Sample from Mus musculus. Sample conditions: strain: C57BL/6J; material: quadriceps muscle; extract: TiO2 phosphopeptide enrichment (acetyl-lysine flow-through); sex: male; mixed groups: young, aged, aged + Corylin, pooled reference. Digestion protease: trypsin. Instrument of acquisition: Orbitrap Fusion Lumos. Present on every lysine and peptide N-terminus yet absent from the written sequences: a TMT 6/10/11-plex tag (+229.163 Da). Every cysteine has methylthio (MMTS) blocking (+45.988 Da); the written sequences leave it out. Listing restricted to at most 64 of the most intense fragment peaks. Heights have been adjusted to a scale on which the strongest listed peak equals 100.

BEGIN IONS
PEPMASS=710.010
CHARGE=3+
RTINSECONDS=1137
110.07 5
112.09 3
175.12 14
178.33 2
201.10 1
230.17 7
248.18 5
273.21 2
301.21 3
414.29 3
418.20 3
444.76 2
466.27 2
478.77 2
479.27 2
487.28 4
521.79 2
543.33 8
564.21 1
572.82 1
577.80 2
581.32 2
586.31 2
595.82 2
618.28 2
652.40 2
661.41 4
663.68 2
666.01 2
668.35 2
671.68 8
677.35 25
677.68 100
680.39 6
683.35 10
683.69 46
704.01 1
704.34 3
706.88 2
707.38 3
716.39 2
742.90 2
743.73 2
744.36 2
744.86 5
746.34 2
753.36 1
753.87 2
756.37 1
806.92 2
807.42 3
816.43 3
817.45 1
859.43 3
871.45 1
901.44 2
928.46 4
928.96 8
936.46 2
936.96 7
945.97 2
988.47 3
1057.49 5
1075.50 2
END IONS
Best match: ALEHHRS(+79.97)EIQAEQDR (0.99)
Calculated monoisotopic mass: 2127.0061 Da
Matched intensity: 36%
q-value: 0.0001
Protein match: MICOS complex subunit Mic60 (Immt, Q8CAQ8)
Position in protein: 451-465
Protein's organism: Mus musculus
Marked peaks:
m/z 677.35: prec-H3PO4^3
m/z 175.12: y1
m/z 543.33: b3
m/z 230.17: tag ion
m/z 680.39: b4
m/z 110.07: imm(H)
m/z 1057.49: y9-H3PO4
m/z 928.46: b14-H3PO4^2
m/z 487.28: b6^2
m/z 418.20: y3
m/z 112.09: imm(R-NH3)
m/z 807.42: b12-H3PO4^2 isotope
m/z 988.47: y8
m/z 859.43: y7
m/z 707.38: b10-H3PO4^2 isotope
m/z 301.21: b1
m/z 704.34: prec-NH3^3
m/z 414.29: b2
m/z 618.28: y5
m/z 744.36: y12-H3PO4^2
m/z 521.79: b7-H3PO4^2
m/z 806.92: b12-H3PO4^2
m/z 586.31: b8-H3PO4^2
m/z 652.40: a4
m/z 273.21: a1
m/z 746.34: y6
m/z 706.88: b10-H3PO4^2
m/z 479.27: b6-NH3^2 isotope
m/z 478.77: b6-NH3^2
m/z 817.45: b5
m/z 704.01: prec-H2O^3